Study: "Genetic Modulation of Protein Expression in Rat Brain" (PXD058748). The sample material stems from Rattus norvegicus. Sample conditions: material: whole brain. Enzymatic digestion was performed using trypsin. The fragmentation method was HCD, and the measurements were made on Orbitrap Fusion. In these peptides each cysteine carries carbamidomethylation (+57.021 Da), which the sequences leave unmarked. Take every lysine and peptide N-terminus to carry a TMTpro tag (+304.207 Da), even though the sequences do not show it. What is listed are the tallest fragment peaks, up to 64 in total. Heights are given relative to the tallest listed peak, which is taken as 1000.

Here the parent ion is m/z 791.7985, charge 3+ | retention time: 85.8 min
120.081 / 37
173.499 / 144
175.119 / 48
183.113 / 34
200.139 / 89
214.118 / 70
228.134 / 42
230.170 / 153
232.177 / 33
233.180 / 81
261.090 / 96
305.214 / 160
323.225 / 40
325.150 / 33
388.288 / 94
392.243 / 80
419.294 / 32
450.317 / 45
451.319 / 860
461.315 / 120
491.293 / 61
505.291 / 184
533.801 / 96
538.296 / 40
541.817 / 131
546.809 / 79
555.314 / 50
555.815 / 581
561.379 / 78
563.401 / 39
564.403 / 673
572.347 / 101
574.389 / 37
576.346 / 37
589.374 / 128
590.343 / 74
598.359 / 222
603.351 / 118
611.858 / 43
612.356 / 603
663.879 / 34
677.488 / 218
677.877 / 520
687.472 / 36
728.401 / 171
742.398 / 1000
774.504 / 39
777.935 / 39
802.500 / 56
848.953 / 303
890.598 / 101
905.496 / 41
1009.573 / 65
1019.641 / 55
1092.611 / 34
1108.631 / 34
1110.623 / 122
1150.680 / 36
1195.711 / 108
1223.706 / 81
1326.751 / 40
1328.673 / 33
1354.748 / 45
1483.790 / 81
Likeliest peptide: RQPPPETIMEVNLLK
ID confidence: 99%
Elemental formula: C94[13C]14H183N23[15N]4O29S
Monoisotopic mass: 2372.3747 Da
Error: -0.4 ppm
Explained intensity: 78%
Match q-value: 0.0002
Taxon: Rattus norvegicus
Order not fixed by the main ion series: P5-E6, V11-N12
Peak labels:
742.398: b10^2
451.319: y1
564.403: y2
612.356: b8^2
555.815: b7^2
677.877: b9^2
848.953: b12^2
677.488: y3
505.291: b6^2
305.214: intact tag
589.374: b2
1110.623: b7
461.315: b1
603.351: b8-18^2
1195.711: a8
890.598: y5
572.347: b2-17
261.090: ME internal
200.139: NL-28 internal
1223.706: b8
1483.790: b10
392.243: b4^2
546.809: b7-18^2
561.379: a2
214.118: VN internal
1009.573: b6
1019.641: y6
1354.748: b9
228.134: NL internal
905.496: b13^2
1326.751: a9
774.504: y4-17
1150.680: y7
1092.611: b7-18